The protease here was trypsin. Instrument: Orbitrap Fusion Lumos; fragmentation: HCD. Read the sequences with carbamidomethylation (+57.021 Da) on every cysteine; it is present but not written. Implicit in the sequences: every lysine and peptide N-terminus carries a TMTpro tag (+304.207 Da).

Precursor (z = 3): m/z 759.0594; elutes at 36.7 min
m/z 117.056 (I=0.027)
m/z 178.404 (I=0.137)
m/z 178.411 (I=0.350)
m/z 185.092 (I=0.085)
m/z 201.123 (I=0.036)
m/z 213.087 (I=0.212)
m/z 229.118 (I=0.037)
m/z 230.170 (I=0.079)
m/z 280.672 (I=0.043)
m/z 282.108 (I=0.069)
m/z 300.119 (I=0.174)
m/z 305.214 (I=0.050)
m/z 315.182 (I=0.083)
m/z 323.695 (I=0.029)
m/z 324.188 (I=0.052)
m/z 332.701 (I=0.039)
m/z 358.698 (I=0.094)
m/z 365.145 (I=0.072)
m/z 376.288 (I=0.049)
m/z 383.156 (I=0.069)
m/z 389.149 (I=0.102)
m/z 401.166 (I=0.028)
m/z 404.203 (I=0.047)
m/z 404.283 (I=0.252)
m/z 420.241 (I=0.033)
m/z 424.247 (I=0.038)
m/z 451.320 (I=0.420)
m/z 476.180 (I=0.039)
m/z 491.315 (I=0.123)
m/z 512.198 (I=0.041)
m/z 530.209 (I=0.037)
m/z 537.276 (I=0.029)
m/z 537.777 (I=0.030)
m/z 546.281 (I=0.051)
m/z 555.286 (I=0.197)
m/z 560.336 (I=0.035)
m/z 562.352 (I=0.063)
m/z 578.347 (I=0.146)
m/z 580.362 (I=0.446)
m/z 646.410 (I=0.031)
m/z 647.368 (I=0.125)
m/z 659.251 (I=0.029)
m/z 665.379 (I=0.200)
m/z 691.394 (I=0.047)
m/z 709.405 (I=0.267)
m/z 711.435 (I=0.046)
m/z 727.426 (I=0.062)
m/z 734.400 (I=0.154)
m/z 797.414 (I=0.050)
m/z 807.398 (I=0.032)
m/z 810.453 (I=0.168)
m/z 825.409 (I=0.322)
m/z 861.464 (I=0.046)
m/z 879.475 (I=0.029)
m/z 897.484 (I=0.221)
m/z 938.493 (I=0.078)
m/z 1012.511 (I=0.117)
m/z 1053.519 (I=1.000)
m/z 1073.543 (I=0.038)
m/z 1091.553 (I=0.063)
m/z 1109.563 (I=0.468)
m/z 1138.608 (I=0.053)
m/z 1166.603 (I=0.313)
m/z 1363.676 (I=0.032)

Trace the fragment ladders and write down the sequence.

Taking the precursor at m/z 759.0594 with its charge of 3+, we get a neutral mass of 2274.156 Da.

y series, read from the C-terminus, starting from water plus a proton (19.018):
y1 451.320: +432.302 = K(+304.21)
y2 580.362: +129.042 = E
y3 709.405: +129.043 = E
y4 810.453: +101.048 = T
y5 897.484: +87.031 = S
y6 1012.511: +115.027 = D
y7 1109.563: +97.052 = P
Taking the last y ion from MH+ leaves 1165.60 = an unassigned stretch

b ladder, read from the N-terminal end, beginning with a proton (1.007):
b1 404.283: +403.276 = V with the terminal +304.21
b2 491.315: +87.032 = S
b3 578.347: +87.032 = S
b4 665.379: +87.032 = S
b5 825.409: +160.030 = C(+57.02)
b6 938.493: +113.084 = L/I
b7 1053.519: +115.026 = D
b8 1166.603: +113.084 = L/I

This spectrum was matched to VSSSCLDLPDSTEEK, which has a computed mass of 2274.155 Da. Note that the steps do not separate L from I.

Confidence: 99%
Labelled peaks: 185.092 PD-CO internal | 201.123 LD-CO internal | 213.087 PD internal | 229.118 LD internal | 282.108 PDS-H2O internal | 300.119 PDS internal | 305.214 intact tag | 376.288 a1 | 389.149 CLD internal | 401.166 PDST internal | 404.283 b1 | 451.320 y1 | 476.180 SCLD internal | 491.315 b2 | 530.209 PDSTE internal | 546.281 y7-H2O 2+ | 555.286 y7 2+ | 560.336 b3-H2O | 562.352 y2-H2O | 578.347 b3 | 580.362 y2 | 647.368 b4-H2O | 659.251 PDSTEE internal | 665.379 b4 | 691.394 y3-H2O | 709.405 y3 | 797.414 a5 | 807.398 b5-H2O | 810.453 y4 | 825.409 b5 | 879.475 y5-H2O | 897.484 y5 | 938.493 b6 | 1012.511 y6 | 1053.519 b7 | 1091.553 y7-H2O | 1109.563 y7 | 1138.608 a8 | 1166.603 b8